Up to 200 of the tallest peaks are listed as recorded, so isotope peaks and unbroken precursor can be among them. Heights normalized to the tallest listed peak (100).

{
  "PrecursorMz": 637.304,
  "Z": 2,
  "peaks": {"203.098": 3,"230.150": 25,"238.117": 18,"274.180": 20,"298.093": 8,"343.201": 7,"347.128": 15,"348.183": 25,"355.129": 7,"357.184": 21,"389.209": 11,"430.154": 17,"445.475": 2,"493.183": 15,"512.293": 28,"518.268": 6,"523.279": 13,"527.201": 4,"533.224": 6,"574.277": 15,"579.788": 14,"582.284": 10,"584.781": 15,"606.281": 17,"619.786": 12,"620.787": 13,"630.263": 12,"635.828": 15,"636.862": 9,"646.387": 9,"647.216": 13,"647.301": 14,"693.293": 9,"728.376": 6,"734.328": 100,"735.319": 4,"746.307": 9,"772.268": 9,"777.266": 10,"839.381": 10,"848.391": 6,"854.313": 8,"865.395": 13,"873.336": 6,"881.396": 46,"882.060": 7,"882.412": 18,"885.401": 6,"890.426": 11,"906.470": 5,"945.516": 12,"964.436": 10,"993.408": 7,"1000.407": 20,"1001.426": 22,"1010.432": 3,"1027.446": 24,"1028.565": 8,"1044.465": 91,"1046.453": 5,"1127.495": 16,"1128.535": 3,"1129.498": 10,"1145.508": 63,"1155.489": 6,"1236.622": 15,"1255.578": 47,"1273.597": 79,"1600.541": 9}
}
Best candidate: KTYFSEEDVR
Conf.: 0.99
Modified residues: none
Molecular formula: C56H84N14O20
Theoretical neutral mass: 1272.5986 Da
Intensity explained: 44%
Cleavages seen: 7 of 9
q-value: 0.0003
Source protein: NLR family member X1 (Nlrx1, Q3TL44)
Neutral mass: 1272.593 Da
Fragment assignments:
y3 +DVR	389.209
y5 +EE	647.301
y6 +S	734.328
y7 +F	881.396
y8 +Y	1044.465
y9 +T	1145.508
b2 +KT	230.150
b7	885.401
b8 +D	1000.407
y5-NH3	630.263
y8-NH3	1027.446
y9-H2O	1127.495
prec	1273.597

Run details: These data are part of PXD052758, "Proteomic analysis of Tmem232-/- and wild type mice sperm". Organism: Mus musculus. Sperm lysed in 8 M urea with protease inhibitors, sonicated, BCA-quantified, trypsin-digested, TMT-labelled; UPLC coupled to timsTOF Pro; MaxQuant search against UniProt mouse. Sample conditions: material: sperm from caudal epididymis; time: 8 weeks old; multiplexed genotypes: Tmem232 knockout and wild type. The peptides result from digestion with trypsin. The instrument used was timsTOF Pro. Fragment peaks have been charge-reduced to 1+ wherever their charge could be determined.